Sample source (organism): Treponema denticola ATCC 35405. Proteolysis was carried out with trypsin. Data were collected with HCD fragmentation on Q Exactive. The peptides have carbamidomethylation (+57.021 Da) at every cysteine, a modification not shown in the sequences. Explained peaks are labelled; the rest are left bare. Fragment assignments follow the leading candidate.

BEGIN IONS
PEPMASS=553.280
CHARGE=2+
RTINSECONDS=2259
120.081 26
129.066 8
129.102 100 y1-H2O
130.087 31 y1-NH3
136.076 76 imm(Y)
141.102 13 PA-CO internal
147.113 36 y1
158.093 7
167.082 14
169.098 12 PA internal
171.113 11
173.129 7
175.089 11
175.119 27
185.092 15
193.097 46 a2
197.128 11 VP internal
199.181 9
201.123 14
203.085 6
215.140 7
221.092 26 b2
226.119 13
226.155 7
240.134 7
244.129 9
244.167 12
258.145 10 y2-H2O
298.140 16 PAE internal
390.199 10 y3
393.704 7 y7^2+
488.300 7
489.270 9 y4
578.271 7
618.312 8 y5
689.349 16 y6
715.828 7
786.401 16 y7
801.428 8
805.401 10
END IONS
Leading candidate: GYVPAEVNEK (0.99)
Calculated mass: 1104.5451 Da
Intensity explained: 64%
Protein match: DNA-directed RNA polymerase subunit alpha (rpoA, Q73PK8)
Location: 164-173
Neutral mass: 1104.545 Da